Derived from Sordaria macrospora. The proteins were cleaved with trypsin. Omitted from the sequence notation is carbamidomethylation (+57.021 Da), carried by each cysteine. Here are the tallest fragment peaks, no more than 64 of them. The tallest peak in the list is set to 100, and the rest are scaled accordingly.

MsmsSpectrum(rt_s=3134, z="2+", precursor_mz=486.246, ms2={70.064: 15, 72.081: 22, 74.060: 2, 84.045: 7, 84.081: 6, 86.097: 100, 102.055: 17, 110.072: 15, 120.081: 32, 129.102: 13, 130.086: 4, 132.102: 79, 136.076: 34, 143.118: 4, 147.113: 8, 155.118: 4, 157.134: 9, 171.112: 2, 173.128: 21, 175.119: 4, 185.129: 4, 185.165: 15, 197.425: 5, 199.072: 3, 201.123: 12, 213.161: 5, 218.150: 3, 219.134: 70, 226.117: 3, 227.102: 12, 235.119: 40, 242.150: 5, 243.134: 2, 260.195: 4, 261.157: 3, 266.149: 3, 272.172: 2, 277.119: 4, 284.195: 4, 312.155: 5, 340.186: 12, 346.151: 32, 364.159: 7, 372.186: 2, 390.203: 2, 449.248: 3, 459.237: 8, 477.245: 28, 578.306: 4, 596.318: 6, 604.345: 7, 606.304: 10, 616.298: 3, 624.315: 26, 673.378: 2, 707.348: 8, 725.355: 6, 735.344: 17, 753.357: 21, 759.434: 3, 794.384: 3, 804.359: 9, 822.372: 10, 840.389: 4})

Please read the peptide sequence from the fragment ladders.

Given a precursor m/z of 486.246 and a charge of 2+, the neutral mass equals 970.477 Da.

b fragments, read from the N-terminus, starting with one proton (1.007):
b2 235.119: +234.112 = maybe A + Y, or F + S, or H + P; order not shown
b3 364.159: +129.040 = E
b4 477.245: +113.086 = L/I
b5 624.315: +147.070 = F
b6 753.357: +129.042 = E
b7 840.389: +87.032 = S
Final b -> MH+ less water: 113.09 = L/I

Partial sequence: <234.112>ELFESL. I and L are not distinguished.

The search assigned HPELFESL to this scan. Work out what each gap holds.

- HP: calculated 234.112, observed 234.112
Whole peptide: calculated 970.476 Da, measured 970.477.

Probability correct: 99%
Explained peaks: imm P at 70.064 | imm E-H2O at 84.045 | imm L/I at 86.097 | imm E at 102.055 | imm H at 110.072 | imm F at 120.081 | y1 at 132.102 | y2-H2O at 201.123 | y2 at 219.134 | PE internal at 227.102 | b2 at 235.119 | EL internal at 243.134 | FE internal at 277.119 | PEL internal at 340.186 | b3-H2O at 346.151 | b3 at 364.159 | ELF internal at 390.203 | a4 at 449.248 | b4-H2O at 459.237 | b4 at 477.245 | a5 at 596.318 | b5-H2O at 606.304 | PELFE internal at 616.298 | b5 at 624.315 | b6-H2O at 735.344 | b6 at 753.357 | b7-H2O at 822.372 | b7 at 840.389